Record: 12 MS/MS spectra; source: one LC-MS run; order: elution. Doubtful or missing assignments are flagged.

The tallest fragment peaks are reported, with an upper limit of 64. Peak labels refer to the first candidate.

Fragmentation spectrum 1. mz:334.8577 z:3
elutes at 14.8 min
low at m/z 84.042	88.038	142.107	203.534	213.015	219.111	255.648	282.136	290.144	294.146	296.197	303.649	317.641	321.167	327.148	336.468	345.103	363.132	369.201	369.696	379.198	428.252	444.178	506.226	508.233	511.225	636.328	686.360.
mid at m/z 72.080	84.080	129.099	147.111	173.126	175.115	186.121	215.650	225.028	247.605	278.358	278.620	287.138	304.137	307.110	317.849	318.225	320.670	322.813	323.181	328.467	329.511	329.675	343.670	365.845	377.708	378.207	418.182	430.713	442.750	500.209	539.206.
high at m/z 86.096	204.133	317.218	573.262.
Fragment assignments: 84.08 is imm. K-NH3, 86.10 is imm. L/I, 147.11 is y1, 173.13 is a2, 296.20 is b3-H2O
Interpretation: SILTGAPQSK with an M+1 precursor
ID confidence: 15%
Runners-up: TKDNNLLGK (10%)
The fragments do not clearly separate these candidates.

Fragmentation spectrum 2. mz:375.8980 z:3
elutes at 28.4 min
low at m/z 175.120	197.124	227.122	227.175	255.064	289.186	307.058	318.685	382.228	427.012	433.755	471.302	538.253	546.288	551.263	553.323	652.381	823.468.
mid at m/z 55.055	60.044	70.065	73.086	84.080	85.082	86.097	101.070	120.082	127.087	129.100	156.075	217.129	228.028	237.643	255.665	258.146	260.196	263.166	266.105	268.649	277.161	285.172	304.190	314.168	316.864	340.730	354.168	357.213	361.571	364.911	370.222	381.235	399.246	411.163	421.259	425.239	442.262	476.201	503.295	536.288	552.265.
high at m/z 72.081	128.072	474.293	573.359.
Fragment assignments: 70.07 is imm. P, 72.08 is imm. V, 73.09 is imm. V M+1, 84.08 is imm. K-NH3, 86.10 is imm. L/I, 101.07 is imm. Q, 260.20 is y2, 268.65 is b4-NH3++, 277.16 is b4++, 285.17 is b2, 314.17 is internal VVD, 357.21 is y3-H2O, 370.22 is p-NH3+++, 421.26 is y7++, 425.24 is b7-NH3++, 474.29 is y4, 536.29 is b4-NH3, 553.32 is b4, 573.36 is y5, 652.38 is b5
Interpretation: RQPK[Carbamyl]VVDIK
ID confidence: 80%
Runners-up: n/a

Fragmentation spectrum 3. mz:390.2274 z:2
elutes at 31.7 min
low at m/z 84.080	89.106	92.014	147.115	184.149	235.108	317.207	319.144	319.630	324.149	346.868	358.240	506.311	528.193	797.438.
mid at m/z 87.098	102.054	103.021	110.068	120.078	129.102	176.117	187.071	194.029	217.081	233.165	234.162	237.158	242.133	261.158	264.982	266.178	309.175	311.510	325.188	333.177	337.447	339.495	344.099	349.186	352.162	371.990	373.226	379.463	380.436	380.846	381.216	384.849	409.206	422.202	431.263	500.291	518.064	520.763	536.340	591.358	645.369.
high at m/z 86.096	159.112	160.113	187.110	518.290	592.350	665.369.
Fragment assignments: 84.08 is imm. K-NH3, 86.10 is imm. L/I, 129.10 is y1-H2O, 147.12 is y1, 233.17 is a2, 261.16 is b2, 381.22 is p-NH3++, 431.26 is y4, 500.29 is y5-H2O, 518.29 is y5, 665.37 is y6
Interpretation: IFSVNAK with an M+1 precursor
ID confidence: 95%
Runners-up: n/a
Modifications: none
Backbone bonds with an ion: 4 of 6
Order not shown by the fragments: V4-A6

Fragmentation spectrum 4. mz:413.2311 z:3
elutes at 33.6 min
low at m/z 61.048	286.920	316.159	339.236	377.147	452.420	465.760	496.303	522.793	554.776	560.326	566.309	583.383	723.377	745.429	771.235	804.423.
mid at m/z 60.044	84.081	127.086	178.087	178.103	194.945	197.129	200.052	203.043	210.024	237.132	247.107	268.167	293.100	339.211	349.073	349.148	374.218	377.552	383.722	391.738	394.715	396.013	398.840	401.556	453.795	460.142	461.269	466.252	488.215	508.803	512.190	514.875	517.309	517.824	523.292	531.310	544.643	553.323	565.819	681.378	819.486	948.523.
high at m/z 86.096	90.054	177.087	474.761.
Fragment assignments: none made
Interpretation: not identified

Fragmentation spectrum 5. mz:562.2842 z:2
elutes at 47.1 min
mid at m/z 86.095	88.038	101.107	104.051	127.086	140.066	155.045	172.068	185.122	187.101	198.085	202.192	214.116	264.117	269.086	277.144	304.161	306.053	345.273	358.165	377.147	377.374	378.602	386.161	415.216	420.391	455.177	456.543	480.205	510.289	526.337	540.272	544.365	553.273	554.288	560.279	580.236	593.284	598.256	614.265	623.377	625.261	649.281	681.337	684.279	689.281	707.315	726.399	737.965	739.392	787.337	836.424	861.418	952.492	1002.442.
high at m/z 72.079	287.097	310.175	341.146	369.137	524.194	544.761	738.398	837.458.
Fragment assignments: none made
Interpretation: none found

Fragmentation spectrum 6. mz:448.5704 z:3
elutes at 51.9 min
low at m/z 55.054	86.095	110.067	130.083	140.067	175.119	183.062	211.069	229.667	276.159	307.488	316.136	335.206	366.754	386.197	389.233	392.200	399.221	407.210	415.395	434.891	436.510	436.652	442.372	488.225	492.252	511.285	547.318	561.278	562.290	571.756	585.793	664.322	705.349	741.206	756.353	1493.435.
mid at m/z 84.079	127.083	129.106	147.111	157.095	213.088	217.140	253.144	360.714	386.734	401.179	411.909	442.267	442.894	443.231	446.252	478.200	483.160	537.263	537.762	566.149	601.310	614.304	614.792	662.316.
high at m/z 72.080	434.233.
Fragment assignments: 72.08 is imm. V, 84.08 is imm. K-NH3, 86.10 is imm. L/I, 130.08 is y1-NH3, 147.11 is y1, 276.16 is y2, 386.20 is b3, 392.20 is b6++, 442.89 is p-NH3+++, 443.23 is p-NH3+++ M+1, 446.25 is y4, 537.26 is y9++, 537.76 is y9++ M+1, 561.28 is y5, 601.31 is y10++
Interpretation: [Carbamyl]-VKDFIHDIGEK
ID confidence: 65%
Runners-up: VK[Carbamyl]DFIHDIGEK (10%)
Same sequence; the site is what is uncertain.

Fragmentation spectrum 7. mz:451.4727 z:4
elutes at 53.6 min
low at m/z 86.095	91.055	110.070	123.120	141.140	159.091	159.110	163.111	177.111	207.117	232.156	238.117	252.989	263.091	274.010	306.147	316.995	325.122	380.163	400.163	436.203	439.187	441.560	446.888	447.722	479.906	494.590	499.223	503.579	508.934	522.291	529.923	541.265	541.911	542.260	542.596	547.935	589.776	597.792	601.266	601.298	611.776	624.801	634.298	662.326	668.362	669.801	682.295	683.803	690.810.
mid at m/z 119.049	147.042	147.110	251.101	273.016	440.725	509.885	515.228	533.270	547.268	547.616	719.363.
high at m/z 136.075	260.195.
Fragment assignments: 86.10 is imm. L/I, 110.07 is imm. H, 136.08 is imm. Y, 147.11 is y1, 159.09 is imm. W, 251.10 is a2, 260.20 is y2, 439.19 is internal DSVH, 446.89 is y10+++, 479.91 is y11+++, 508.93 is y12+++, 515.23 is b12+++, 522.29 is y4, 547.27 is y13+++, 601.30 is y9++, 719.36 is y11++
Interpretation: YDSVHGQWK[Carbamyl]HFDLK
ID confidence: 75%
Runners-up: [Carbamyl]-YDSVHGQWKHFDLK (5%)
Same sequence; the site is what is uncertain.

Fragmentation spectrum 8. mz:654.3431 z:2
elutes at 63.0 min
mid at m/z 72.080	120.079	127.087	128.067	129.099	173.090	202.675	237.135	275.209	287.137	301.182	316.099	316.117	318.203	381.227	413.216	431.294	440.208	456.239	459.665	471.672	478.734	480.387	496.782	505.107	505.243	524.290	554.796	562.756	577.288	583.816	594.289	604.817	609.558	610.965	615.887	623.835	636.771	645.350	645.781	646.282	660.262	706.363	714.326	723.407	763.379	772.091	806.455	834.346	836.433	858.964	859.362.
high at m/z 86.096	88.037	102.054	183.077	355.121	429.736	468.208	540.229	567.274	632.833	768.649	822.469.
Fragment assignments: 72.08 is imm. V, 86.10 is imm. L/I, 102.05 is a1, 173.09 is a2, 183.08 is b2-H2O, 301.18 is y2-NH3, 316.12 is b3, 355.12 is b4-H2O, 431.29 is y3, 468.21 is b5-H2O, 567.27 is b6-H2O, 645.35 is p-H2O++, 706.36 is y5-NH3, 714.33 is b7, 723.41 is y5, 822.47 is y6
Interpretation: EADGIVEYLK[Carbamyl]K
ID confidence: 60%
Runners-up: EADGIVEYLKK[Carbamyl] (30%)
Same sequence; the site is what is uncertain.

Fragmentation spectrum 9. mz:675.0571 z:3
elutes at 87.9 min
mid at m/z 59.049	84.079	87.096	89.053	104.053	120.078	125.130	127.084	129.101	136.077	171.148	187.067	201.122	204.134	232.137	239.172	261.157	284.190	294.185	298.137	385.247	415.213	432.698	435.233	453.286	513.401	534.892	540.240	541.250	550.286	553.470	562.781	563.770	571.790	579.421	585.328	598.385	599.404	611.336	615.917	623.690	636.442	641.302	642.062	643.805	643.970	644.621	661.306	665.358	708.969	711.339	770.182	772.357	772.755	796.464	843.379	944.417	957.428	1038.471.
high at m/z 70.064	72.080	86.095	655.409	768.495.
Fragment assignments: 70.06 is imm. P, 72.08 is imm. V, 84.08 is imm. K-NH3, 86.10 is imm. L/I, 129.10 is a2, 204.13 is y2, 562.78 is b11-H2O++, 571.79 is b11++, 585.33 is b6, 598.39 is y6, 655.41 is y7, 768.50 is y8, 796.46 is y16-NH3++
Interpretation: GVSK[Carbamyl]AVENVNTIIGPALIGK
ID confidence: 35%
Runners-up: n/a

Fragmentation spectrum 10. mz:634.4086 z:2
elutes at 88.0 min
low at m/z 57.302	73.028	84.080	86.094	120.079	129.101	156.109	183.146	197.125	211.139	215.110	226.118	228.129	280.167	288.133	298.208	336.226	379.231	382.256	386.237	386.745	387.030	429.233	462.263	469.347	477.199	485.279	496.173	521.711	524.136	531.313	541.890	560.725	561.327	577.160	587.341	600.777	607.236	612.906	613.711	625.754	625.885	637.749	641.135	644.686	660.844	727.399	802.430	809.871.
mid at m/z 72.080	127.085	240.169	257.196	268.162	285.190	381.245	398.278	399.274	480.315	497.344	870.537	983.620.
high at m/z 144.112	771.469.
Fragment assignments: 72.08 is imm. V, 86.09 is imm. L/I, 144.11 is a1, 197.13 is internal VP, 257.20 is a2, 268.16 is b2-NH3, 285.19 is b2, 381.25 is b3-NH3, 386.24 is y7++, 398.28 is b3, 462.26 is y4, 469.35 is a4, 480.32 is b4-NH3, 497.34 is b4, 561.33 is y5, 625.89 is p-NH3++, 771.47 is y7, 870.54 is y8, 983.62 is y9
Interpretation: K[Carbamyl]LLVPLVSSLR
ID confidence: 85%
Runners-up: n/a
Modifications: carbamylation on K1
Backbone bonds with an ion: 5 of 10
Order not shown by the fragments: K1-L2, P5-L6, S8-R11

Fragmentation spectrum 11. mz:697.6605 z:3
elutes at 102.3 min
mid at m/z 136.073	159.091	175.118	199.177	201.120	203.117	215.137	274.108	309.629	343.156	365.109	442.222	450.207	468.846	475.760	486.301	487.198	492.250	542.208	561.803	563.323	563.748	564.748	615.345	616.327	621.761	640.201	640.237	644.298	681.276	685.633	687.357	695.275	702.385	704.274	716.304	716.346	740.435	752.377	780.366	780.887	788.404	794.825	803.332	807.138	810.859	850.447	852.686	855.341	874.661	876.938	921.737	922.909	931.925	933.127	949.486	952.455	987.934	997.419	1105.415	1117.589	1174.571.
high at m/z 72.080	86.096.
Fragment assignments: 72.08 is imm. V, 86.10 is imm. L/I, 175.12 is y1, 201.12 is a2, 486.30 is y4, 615.35 is y5, 810.86 is y14++, 931.93 is y16++, 987.93 is y17-NH3++
Interpretation: VEIESLFDGVDFSEPLTR, carrying a calcium ion in place of two protons (+37.947 Da) at an undetermined site
ID confidence: 40%
Runners-up: n/a

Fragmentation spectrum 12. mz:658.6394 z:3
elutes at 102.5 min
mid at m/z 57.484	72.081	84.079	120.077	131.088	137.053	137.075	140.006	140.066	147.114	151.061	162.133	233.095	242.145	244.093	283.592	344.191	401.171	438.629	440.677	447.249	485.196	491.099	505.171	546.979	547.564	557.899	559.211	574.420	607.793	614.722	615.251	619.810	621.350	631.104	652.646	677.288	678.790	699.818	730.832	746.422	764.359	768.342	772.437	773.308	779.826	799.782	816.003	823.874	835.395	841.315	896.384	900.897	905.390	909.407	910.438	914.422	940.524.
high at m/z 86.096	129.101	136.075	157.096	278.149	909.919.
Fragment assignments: 72.08 is imm. V, 84.08 is imm. K-NH3, 86.10 is imm. L/I, 129.10 is a2, 147.11 is y1, 157.10 is b2, 278.15 is y2, 401.17 is b4, 621.35 is y5, 652.65 is p-H2O+++, 730.83 is y12++, 900.90 is y15-NH3++, 909.41 is y15++
Interpretation: GVDELLC[Carbamidomethyl]ISVNDPFVMK and a potassium ion in place of a proton (+37.956 Da), position not fixed by the fragments
ID confidence: 35%
Runners-up: n/a

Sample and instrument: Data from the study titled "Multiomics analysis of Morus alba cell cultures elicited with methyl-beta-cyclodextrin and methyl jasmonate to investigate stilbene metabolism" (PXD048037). organism=Morus alba. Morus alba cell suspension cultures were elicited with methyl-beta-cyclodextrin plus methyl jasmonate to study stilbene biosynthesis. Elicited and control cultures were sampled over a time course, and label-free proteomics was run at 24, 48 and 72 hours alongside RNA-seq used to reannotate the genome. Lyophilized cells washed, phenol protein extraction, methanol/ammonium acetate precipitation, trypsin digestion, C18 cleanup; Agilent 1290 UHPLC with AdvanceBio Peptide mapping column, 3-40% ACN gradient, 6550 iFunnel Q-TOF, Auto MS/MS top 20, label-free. The sample: material: suspension culture cells; extract: total protein, phenol extraction, tryptic digest. Digestion enzyme: trypsin. Data were collected with CID fragmentation on 6550 iFunnel Q-TOF LC/MS.